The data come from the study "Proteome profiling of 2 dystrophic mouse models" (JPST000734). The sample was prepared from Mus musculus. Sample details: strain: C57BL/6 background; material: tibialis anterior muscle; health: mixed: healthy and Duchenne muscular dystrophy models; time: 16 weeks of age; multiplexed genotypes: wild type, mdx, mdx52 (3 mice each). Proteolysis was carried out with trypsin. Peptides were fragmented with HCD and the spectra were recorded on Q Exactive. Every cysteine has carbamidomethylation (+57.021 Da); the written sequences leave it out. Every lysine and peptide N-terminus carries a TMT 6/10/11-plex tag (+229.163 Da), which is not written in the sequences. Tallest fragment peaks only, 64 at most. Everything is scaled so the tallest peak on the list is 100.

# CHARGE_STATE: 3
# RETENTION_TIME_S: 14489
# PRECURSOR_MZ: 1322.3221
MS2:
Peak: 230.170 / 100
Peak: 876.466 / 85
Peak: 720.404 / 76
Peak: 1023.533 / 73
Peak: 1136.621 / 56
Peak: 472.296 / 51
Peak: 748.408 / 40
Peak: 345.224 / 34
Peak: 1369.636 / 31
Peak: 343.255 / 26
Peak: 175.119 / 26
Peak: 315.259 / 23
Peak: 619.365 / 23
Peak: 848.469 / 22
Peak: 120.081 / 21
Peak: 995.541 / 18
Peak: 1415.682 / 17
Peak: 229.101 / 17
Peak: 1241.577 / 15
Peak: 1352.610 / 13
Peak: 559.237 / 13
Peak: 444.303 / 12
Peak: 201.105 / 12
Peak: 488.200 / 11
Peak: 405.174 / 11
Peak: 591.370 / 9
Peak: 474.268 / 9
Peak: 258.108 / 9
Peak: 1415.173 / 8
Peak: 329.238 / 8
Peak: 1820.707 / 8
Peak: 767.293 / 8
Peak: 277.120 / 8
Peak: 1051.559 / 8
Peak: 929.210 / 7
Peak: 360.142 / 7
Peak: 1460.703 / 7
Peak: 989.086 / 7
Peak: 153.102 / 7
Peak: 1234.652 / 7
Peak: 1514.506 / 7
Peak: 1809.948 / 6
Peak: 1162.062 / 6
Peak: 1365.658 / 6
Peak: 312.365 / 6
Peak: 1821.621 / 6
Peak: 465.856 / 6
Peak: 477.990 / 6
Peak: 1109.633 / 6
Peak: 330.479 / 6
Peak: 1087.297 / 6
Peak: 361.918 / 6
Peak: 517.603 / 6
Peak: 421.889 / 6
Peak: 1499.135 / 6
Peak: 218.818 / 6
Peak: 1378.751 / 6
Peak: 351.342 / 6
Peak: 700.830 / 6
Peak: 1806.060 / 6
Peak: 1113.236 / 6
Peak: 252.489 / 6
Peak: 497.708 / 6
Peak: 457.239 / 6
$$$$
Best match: IEFEQFLPMMQAISN[+0.9840]NKDQGGYEDFVEGLR, probability 0.30 / IEFEQFLPMMQAISNN[+0.9840]KDQGGYEDFVEGLR, probability 0.25 / IEFEQFLPMMQ[+0.9840]AISNNKDQGGYEDFVEGLR, probability 0.20 / IEFEQFLPMMQAISNNKDQGGYEDFVEGLR at M+1, probability 0.10 / something else, probability 0.15
Fragment matches for the first candidate: 175.119 is y1, 345.224 is y3, 474.268 is y4, 720.404 is y6, 1241.577 is y11, 1369.636 is y12, 1415.173 is y23 2+, 343.255 is b1, 472.296 is b2, 619.365 is b3, 748.408 is b4, 876.466 is b5, 1023.533 is b6, 1136.621 is b7, 457.239 is y4-NH3, 1352.610 is y12-NH3, 315.259 is a1, 444.303 is a2, 591.370 is a3, 848.469 is a5, 995.541 is a6, 201.105 is int(PM-CO), 229.101 is int(PM), 258.108 is int(EQ), 277.120 is int(EF), 360.142 is int(PMM), 405.174 is int(FEQ), 488.200 is int(PMMQ), 559.237 is int(PMMQA), 120.081 is imm(F), 230.170 is tag ion, 1415.682 is y23 2+ isotope